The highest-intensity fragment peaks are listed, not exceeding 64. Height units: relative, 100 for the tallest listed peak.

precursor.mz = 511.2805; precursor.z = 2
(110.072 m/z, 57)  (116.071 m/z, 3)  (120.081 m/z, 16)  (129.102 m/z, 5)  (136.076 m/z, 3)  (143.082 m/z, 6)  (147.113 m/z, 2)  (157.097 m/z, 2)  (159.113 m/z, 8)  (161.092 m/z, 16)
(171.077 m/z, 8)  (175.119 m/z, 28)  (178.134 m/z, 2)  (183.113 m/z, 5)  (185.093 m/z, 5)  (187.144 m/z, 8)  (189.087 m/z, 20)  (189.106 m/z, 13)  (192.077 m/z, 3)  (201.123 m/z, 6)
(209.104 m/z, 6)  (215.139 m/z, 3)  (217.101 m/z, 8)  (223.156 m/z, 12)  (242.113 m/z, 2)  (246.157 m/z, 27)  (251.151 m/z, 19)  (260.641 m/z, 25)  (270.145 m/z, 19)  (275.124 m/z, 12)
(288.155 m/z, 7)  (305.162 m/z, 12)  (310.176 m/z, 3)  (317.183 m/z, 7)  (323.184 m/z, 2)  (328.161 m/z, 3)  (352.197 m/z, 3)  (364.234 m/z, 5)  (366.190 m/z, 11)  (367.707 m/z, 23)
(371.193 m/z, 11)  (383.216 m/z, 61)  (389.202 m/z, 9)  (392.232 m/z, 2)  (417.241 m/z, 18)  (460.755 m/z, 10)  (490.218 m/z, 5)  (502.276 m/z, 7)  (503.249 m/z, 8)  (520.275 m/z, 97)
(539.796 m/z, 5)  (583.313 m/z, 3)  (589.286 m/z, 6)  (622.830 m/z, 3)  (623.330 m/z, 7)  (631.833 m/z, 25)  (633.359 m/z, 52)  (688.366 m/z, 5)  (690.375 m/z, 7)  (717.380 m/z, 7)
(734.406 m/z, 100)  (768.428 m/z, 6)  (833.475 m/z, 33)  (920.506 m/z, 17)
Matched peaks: 175.119 -> y1, 246.157 -> y2, 383.216 -> y3, 520.275 -> y4, 260.641 -> y4++, 633.359 -> y5, 317.183 -> y5++, 734.406 -> y6, 367.707 -> y6++, 833.475 -> y7, 417.241 -> y7++, 920.506 -> y8, 460.755 -> y8++, 189.087 -> b2, 288.155 -> b3, 389.202 -> b4, 366.190 -> y3-NH3, 503.249 -> y4-NH3, 717.380 -> y6-NH3, 171.077 -> b2-H2O, 270.145 -> b3-H2O, 371.193 -> b4-H2O, 161.092 -> a2, 502.276 -> parent-H2O++, 183.113 -> int(VT-H2O), 187.144 -> int(TL-CO), 201.123 -> int(VT), 209.104 -> int(HA), 215.139 -> int(TL), 223.156 -> int(LH-CO), 251.151 -> int(LH), 275.124 -> int(HH), 352.197 -> int(TLH), 110.072 -> imm(H)
Potential peptides:
  TSVTLHHAR (confident)
PTMs: none
Error: -0.0 ppm
Bond coverage: 8 of 8
Precursor neutral mass: 1020.546 Da
Residues whose order the peaks leave open: none

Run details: Species: Homo sapiens. Fragmentation mode: HCD.